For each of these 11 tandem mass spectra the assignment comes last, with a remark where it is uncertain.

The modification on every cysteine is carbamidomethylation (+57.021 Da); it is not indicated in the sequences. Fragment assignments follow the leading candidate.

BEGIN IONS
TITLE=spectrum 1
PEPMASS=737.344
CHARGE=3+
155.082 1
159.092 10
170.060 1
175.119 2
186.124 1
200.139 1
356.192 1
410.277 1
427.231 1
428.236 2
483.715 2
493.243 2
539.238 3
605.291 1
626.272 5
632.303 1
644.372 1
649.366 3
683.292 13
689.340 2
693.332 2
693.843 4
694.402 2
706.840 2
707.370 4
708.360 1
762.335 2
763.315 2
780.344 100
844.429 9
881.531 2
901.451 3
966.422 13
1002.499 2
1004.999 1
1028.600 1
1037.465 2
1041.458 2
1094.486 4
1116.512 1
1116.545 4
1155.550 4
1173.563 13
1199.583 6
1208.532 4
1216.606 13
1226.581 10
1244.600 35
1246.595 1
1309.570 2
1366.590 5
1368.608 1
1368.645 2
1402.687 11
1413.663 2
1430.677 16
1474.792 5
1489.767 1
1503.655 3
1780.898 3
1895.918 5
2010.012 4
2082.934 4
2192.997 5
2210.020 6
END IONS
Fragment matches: nothing assigned
First choice: unidentified

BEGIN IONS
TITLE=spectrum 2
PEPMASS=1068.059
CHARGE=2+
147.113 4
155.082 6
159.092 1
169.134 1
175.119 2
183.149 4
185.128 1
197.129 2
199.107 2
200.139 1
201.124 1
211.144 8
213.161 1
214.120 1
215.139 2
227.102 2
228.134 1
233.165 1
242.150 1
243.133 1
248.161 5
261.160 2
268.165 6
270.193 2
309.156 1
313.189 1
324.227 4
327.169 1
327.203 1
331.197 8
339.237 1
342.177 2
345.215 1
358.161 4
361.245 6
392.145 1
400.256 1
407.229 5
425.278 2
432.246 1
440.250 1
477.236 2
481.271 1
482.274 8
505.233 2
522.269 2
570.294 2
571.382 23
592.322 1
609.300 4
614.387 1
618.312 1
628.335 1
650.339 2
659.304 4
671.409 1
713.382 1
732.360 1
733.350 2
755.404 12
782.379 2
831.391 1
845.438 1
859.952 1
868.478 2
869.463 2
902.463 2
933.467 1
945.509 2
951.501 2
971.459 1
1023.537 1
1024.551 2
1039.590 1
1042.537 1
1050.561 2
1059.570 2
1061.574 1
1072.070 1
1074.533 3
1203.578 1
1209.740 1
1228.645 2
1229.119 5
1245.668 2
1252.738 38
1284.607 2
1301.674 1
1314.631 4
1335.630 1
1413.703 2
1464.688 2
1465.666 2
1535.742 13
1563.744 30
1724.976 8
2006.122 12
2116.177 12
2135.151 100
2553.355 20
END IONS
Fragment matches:
* 147.113 = y1 +K
* 248.161 = y2 +T
* 361.245 = y3 +L
* 571.382 = y5 +PL
* 270.193 = b2 +LR
* 482.274 = b4 +PD
* 659.304 = b11^2+
* 1464.688 = b12 +F
* 1563.744 = b13 +V
* 782.379 = b13^2+
* 522.269 = b5-17
* 1535.742 = a13
* 324.227 = internal PLL
* 425.278 = internal PLLT
* 159.092 = immonium W
First choice: LRPDGMAFWNEFVPLLTK with an M+1 precursor [99%]
Modifications: none
Elemental formula: C101H152N24O25S
Monoisotopic mass: 2133.1081 Da
Intensity explained: 23%
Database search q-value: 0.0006

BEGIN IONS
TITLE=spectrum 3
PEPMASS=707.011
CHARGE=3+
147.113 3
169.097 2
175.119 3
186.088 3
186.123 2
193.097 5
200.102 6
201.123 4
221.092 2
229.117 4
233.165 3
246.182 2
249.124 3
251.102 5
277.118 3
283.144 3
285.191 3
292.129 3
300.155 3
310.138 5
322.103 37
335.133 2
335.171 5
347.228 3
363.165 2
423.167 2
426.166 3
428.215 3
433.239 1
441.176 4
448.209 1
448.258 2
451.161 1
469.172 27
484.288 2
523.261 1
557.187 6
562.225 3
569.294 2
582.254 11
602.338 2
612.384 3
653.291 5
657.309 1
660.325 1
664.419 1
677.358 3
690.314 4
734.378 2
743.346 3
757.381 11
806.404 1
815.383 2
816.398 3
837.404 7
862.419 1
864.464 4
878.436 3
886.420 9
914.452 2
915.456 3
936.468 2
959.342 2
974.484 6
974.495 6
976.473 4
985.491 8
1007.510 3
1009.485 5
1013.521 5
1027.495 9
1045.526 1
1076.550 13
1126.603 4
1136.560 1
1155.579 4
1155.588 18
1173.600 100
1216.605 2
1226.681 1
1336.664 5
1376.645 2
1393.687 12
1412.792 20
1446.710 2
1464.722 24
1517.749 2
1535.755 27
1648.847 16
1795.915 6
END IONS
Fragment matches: nothing assigned
First choice: no reliable match

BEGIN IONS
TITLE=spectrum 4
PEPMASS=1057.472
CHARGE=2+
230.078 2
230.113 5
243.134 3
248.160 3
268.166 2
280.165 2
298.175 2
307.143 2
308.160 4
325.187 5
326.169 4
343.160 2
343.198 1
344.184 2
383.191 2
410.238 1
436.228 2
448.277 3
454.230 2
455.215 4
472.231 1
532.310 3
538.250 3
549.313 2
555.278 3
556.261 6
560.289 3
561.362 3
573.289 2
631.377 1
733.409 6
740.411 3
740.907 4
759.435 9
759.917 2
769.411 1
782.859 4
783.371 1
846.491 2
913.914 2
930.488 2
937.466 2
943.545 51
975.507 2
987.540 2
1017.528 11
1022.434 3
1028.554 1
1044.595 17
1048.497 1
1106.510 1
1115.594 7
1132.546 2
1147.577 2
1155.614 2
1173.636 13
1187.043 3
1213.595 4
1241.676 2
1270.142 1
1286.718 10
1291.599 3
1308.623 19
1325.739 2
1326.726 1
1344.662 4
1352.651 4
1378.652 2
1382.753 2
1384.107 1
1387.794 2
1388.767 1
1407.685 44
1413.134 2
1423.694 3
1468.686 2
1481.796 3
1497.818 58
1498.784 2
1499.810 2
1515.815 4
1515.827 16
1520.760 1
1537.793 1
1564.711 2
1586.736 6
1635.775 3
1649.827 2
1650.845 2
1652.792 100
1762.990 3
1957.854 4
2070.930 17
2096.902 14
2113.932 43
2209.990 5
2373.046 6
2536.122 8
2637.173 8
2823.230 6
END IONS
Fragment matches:
* 307.143 = y2 +CK
* 975.507 = y9
* 1291.599 = y13
* 1378.652 = y14 +S
* 1564.711 = y15 +W
* 782.859 = y15^2+
* 913.914 = y17^2+ +FD
* 1957.854 = y18 +M
* 2113.932 = p
First choice: [Carbamyl]-LMFDWSGGSDRPASGSLCK [40%]

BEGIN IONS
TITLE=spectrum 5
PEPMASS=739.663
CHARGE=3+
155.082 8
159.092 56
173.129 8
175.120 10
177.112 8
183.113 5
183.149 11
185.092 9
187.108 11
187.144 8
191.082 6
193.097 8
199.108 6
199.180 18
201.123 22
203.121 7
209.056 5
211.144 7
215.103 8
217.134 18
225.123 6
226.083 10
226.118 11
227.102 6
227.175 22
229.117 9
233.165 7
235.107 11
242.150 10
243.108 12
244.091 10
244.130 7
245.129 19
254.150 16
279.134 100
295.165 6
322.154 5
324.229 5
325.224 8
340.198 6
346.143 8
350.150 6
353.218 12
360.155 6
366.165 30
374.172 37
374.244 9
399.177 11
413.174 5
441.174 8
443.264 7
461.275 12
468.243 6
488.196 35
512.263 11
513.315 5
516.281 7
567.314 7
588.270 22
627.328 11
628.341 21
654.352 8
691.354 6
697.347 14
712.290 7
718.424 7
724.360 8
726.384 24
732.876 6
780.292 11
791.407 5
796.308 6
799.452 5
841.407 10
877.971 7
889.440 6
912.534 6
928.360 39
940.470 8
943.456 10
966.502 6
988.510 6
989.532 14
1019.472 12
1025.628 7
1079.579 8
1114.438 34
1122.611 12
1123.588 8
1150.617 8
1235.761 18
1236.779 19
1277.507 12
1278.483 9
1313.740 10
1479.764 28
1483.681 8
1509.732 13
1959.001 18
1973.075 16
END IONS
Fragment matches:
* 488.196 = y5
* 712.290 = y7 +SH
* 928.360 = y9 +SE
* 1114.438 = y10 +W
* 1277.507 = y11 +Y
* 215.103 = b2 +VD
* 588.270 = b5 +PFE
* 841.407 = b8 +PGV
* 940.470 = b9 +V
* 244.091 = y3-18
* 187.108 = a2
* 254.150 = internal PGV
* 353.218 = internal PGVV
* 360.155 = internal DPF
* 374.172 = internal PFE
* 441.174 = internal SESH
* 516.281 = internal PGVVY
* 159.092 = immonium W
First choice: VDPFEPGVVYWSESHPEEGG [90%]
Modifications: none
Elemental formula: C101H137N23O34
Monoisotopic mass: 2215.9698 Da
Intensity explained: 27%
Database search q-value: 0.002

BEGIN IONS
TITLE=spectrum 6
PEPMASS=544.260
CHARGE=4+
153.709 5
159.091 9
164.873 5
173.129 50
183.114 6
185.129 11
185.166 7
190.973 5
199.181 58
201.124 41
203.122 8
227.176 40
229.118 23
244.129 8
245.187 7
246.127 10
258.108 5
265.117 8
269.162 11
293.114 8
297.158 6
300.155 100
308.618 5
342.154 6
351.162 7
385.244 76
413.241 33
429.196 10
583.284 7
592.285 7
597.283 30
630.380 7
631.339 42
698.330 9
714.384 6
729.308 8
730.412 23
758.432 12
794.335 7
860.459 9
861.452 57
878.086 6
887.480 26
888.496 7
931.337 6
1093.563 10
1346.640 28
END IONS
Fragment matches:
* 269.162 = y2 +HL
* 429.196 = y3 +C
* 597.283 = y5 +PA
* 698.330 = y6 +T
* 1346.640 = y11
* 308.618 = b5^2+
* 729.308 = b6 +L
* 583.284 = y10-18^2+
First choice: NCGHFLVYELDKTPACHL [90%]
Modifications: only the fixed ones
Elemental formula: C96H144N26O28S2
Monoisotopic mass: 2173.0085 Da
Intensity explained: 12%
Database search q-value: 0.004

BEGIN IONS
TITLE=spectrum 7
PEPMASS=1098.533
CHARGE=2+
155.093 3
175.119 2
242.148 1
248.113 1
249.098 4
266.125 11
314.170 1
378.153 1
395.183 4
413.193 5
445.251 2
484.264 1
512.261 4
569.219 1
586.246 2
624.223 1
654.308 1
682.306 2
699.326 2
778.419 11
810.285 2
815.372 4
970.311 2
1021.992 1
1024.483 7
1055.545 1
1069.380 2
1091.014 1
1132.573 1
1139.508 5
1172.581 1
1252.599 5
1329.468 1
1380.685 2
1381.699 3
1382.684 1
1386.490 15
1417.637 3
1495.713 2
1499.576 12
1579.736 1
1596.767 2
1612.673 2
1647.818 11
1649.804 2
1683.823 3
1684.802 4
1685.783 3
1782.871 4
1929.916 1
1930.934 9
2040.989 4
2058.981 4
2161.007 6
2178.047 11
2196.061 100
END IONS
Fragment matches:
* 175.119 = y1 +R
* 445.251 = y4 +AQA
* 778.419 = y7 +SFV
* 1024.483 = y9 +MD
* 1139.508 = y10 +D
* 1252.599 = y11 +L
* 1380.685 = y12 +K
* 1495.713 = y13 +D
* 1596.767 = y14 +T
* 1782.871 = y16 +VS
* 1929.916 = y17 +F
* 266.125 = b2 +HQ
* 413.193 = b3 +F
* 512.261 = b4 +V
* 815.372 = b7 +STD
* 1417.637 = b12
* 1579.736 = y14-17
* 2040.989 = y18-17
* 248.113 = b2-18
* 249.098 = b2-17
* 395.183 = b3-18
* 484.264 = a4
* 1381.699 = y12 isotope
* 1930.934 = y17 isotope
First choice: HQFVSTDKLDMDSFVAQAR with an M+1 precursor [99%]
Modifications: none
Elemental formula: C95H147N27O31S
Monoisotopic mass: 2194.0477 Da
Intensity explained: 33%
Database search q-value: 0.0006

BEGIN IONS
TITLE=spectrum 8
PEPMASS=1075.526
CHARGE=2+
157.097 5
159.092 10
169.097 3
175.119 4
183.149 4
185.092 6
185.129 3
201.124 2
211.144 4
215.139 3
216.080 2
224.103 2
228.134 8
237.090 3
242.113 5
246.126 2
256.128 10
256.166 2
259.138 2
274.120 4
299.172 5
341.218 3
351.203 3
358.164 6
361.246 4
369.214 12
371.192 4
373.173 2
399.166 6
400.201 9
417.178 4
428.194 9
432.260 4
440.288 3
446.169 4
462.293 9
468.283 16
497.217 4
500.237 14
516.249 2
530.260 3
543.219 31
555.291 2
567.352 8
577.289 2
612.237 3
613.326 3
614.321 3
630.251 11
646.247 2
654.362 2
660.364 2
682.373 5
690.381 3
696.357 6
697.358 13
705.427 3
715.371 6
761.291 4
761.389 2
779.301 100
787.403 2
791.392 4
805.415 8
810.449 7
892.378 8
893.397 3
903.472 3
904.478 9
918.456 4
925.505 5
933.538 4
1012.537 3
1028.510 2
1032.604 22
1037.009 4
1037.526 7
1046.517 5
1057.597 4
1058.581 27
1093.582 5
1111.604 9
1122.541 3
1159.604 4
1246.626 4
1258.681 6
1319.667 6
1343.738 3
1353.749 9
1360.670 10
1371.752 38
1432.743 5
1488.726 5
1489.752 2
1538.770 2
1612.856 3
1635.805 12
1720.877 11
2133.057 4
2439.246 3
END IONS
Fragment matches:
* 237.090 = y2 +SM
* 779.301 = y7
* 892.378 = y8 +I
* 185.092 = b2 +SP
* 256.128 = b3 +A
* 369.214 = b4 +L
* 468.283 = b5 +V
* 567.352 = b6 +V
* 682.373 = b7 +D
* 925.505 = b9 +KD
* 1012.537 = b10 +S
* 1111.604 = b11 +V
* 1258.681 = b12 +F
* 1371.752 = b13 +I
* 1612.856 = b16 +PSG
* 761.291 = y7-18
* 351.203 = b4-18
* 1093.582 = b11-18
* 1353.749 = b13-18
* 157.097 = a2
* 228.134 = a3
* 341.218 = a4
* 440.288 = a5
* 224.103 = internal PSG-18
* 242.113 = internal PSG
* 428.194 = internal PSGW
* 446.169 = internal SGWD
* 543.219 = internal PSGWD
* 630.251 = internal PSGWDS
* 159.092 = immonium W
First choice: SPALVVDKDSVFIPSGWDSM [99%]
Modifications: none
Elemental formula: C97H148N22O31S
Monoisotopic mass: 2149.0402 Da
Intensity explained: 49%
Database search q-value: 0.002

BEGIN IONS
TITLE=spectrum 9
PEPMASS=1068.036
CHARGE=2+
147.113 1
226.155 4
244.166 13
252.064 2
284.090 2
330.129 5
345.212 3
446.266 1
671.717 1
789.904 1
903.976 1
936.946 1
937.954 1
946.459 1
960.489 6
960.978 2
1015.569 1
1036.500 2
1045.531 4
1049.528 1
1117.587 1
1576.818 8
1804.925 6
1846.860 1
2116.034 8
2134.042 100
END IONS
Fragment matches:
* 147.113 = y1 +K
* 244.166 = y2 +P
* 345.212 = y3 +T
* 446.266 = y4 +T
* 1576.818 = y13
* 1804.925 = y15 +ID
* 960.489 = y16^2+ +D
* 330.129 = b3 +VDD
* 226.155 = y2-18
* 936.946 = b16-18^2+
* 2134.042 = p
First choice: VDDIDWNKRPNSTFTTPK with an M+1 precursor [90%]
Modifications: none
Elemental formula: C94H144N26O31
Monoisotopic mass: 2133.0491 Da
Intensity explained: 83%
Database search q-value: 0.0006

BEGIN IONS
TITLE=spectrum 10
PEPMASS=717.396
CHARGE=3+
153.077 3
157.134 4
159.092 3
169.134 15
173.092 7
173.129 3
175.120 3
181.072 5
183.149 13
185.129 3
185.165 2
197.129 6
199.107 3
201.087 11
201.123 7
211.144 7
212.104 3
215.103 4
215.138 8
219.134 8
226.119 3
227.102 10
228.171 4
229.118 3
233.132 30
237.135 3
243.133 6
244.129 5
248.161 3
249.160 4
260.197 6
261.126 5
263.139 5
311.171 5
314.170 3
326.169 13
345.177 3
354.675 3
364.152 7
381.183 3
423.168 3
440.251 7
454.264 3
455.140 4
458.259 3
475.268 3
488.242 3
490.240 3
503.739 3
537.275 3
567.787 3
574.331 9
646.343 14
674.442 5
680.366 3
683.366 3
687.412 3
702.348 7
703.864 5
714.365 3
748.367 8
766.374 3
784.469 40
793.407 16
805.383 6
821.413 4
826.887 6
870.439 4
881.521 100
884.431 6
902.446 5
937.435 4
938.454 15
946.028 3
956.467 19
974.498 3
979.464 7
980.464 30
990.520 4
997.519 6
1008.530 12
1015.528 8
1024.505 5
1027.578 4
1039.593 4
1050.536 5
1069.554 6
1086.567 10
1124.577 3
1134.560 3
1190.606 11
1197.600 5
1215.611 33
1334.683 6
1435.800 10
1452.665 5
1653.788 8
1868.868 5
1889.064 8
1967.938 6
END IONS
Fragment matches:
* 175.120 = y1 +R
* 475.268 = y4 +VNS
* 574.331 = y5 +V
* 687.412 = y6 +I
* 784.469 = y7 +P
* 881.521 = y8 +P
* 1039.593 = y10 +GT
* 1435.800 = y14
* 1889.064 = y18
* 261.126 = b2 +M[Oxidation]L
* 997.519 = b9
* 683.366 = b13^2+
* 197.129 = b2-64
* 980.464 = b9-17
* 490.240 = b9-18^2+
* 233.132 = a2
* 454.264 = internal PEVK
First choice: M[Oxidation]LPEVKPADLGTPPIVVNSR with an M+1 precursor [98%]
Modifications: oxidation on M1
Elemental formula: C95H161N25O29S
Monoisotopic mass: 2148.1613 Da
Intensity explained: 35%
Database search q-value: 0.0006

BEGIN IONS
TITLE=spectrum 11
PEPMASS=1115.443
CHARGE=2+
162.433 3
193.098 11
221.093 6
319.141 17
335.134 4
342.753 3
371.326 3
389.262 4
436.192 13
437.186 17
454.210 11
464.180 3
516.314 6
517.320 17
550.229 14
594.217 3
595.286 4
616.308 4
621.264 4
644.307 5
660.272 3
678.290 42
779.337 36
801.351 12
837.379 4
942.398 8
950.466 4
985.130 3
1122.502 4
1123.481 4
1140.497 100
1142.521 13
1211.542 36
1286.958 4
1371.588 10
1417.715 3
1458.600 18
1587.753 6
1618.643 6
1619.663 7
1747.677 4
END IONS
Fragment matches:
* 436.192 = y3 +CEK
* 550.229 = y4 +N
* 621.264 = y5 +A
* 678.290 = y6 +G
* 779.337 = y7 +T
* 942.398 = y8 +Y
* 1140.497 = y10 +PT
* 1211.542 = y11 +A
* 1371.588 = y12 +C
* 1458.600 = y13 +S
* 1618.643 = y14 +C
* 1747.677 = y15 +E
* 319.141 = b3 +FNG
* 660.272 = y6-18
* 1122.502 = y10-18
* 1123.481 = y10-17
* 594.217 = b5-17
* 193.098 = internal GY-28
* 221.093 = internal GY
* 335.134 = internal NGY
* 464.180 = internal NGYE
First choice: FNGYECSCAPTYTGANCEK with an M+1 precursor [99%]
Modifications: only the fixed ones
Elemental formula: C92H133N25O34S3
Monoisotopic mass: 2227.8609 Da
Intensity explained: 72%
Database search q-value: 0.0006

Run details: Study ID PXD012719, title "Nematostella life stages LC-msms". Species: Nematostella vectensis. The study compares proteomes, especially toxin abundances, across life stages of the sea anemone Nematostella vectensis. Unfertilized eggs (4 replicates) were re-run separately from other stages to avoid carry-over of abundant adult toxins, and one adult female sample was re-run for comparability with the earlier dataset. Protease used: trypsin. The mass spectrometer used for acquisition was Q Exactive. Peaks come from MaxQuant's processed lists, in which most multiply charged fragments are given as 1+.